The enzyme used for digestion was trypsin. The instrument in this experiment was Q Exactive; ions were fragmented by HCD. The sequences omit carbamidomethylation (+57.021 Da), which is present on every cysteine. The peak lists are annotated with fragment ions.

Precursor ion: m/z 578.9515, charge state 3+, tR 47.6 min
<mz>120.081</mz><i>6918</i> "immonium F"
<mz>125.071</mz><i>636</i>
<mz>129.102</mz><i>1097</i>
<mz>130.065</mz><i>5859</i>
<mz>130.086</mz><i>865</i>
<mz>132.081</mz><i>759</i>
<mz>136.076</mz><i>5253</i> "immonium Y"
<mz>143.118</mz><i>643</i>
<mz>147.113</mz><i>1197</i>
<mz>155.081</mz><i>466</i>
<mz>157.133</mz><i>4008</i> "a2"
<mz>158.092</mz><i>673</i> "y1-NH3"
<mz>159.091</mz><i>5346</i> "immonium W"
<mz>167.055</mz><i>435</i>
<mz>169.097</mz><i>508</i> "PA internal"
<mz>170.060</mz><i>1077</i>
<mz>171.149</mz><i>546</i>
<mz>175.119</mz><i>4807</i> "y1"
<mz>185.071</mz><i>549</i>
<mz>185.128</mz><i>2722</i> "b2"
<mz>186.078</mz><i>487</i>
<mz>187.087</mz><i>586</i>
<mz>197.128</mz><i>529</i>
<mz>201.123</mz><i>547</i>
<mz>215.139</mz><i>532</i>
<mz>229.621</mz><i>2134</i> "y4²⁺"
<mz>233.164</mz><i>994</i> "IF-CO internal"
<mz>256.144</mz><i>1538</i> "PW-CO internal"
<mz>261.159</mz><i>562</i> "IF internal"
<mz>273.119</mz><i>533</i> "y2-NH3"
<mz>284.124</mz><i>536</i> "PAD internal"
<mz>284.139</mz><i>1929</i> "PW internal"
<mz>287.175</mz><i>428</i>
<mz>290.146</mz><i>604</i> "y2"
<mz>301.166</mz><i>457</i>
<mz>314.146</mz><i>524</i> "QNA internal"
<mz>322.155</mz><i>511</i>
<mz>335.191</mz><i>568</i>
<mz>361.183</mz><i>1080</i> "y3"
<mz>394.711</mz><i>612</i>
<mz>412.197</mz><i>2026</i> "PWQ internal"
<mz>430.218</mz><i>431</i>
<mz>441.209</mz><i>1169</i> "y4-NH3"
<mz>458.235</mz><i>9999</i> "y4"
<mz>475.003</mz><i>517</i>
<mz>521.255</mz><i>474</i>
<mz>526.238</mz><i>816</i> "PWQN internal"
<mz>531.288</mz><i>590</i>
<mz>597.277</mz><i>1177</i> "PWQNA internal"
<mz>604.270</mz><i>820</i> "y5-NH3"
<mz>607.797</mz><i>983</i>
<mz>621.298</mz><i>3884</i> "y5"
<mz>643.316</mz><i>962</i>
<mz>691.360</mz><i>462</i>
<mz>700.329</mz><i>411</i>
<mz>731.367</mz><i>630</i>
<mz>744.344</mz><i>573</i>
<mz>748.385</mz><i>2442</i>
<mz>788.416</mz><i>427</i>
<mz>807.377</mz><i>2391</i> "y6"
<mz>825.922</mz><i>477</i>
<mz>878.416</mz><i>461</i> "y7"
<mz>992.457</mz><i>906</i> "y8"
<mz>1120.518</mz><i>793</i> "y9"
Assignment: AIFPWQNAWYPADR, probability 99%
Modified residues: none | Theoretical neutral mass: 1733.8314 Da | Explained intensity: 69% | Order not fixed by the main ion series: A1-I2, F3-W5